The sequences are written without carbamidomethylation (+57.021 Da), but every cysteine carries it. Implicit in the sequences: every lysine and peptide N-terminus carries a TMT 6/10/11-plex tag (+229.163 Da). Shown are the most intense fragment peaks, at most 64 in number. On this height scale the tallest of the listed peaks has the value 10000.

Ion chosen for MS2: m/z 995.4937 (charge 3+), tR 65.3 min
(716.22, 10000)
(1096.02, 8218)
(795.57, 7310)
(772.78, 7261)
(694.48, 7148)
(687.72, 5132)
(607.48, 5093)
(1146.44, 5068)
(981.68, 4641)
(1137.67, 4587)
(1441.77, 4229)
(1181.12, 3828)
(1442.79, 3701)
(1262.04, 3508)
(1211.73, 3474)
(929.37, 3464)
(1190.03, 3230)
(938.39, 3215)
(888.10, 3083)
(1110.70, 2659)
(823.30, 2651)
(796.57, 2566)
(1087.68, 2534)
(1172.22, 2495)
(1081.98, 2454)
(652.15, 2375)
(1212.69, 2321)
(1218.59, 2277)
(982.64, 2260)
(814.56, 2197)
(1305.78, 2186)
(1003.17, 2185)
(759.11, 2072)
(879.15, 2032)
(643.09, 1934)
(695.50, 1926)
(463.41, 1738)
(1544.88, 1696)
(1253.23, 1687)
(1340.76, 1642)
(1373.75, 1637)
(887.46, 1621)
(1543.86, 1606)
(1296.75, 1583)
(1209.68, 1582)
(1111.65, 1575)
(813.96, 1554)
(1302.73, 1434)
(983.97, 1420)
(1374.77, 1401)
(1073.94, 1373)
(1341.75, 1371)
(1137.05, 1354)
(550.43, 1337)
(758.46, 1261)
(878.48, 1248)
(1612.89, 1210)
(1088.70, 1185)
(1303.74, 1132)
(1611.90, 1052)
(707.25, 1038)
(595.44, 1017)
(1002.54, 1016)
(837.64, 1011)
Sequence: VEHNQSYSQAGITETEWTSGSSK (99%)
Molecular formula: C122[13C]8H200N32[15N]2O46
Calculated monoisotopic mass: 2983.4565 Da
Matched intensity: 67%
Cleavages seen: 16 of 22
Protein's organism: Homo sapiens
Neutral mass: 2983.459 Da
Stretches of unproven order: V1-H3, N4-Q5, S6-Y7, S8-Q9, S22-K23
Fragment annotation:
y2 463.41
y3 550.43
y4 607.48
y5 694.48
y6 795.57
y7 981.68
y8 1110.70
y9 1211.73
y10 1340.76
y11 1441.77
y13 1611.90
b3 595.44
b5 837.64
b7 1087.68
b9 1302.73
b9 2+ 652.15
b10 1373.75
b10 2+ 687.72
b11 2+ 716.22
b12 1543.86
b12 2+ 772.78
b13 2+ 823.30
b14 2+ 887.46
b15 2+ 938.39
b16 2+ 1002.54
b18 2+ 1146.44
b19 2+ 1190.03
b21 2+ 1262.04
y5 13C 695.50
y6 13C 796.57
y7 13C 982.64
b7 13C 1088.70
y8 13C 1111.65
y9 13C 1212.69
b9 13C 1303.74
y10 13C 1341.75
b10 13C 1374.77
y11 13C 1442.79
b12 13C 1544.88
y13 13C 1612.89

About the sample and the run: The biological material was derived from Homo sapiens. The sample: run type: fraction series; strain: Jurkat; material: cells; health: T-cell acute lymphoblastic leukemia cell line; time: 4 hours; tmt channels: vehicle (DMSO) x3, ALV1 1 µM, ALV2 1 µM; fraction: 17. The protein sample was treated with trypsin for digestion. Fragmentation was carried out by CID, with Orbitrap Fusion Lumos as the instrument. Fragment tolerance: 0.5 m/z.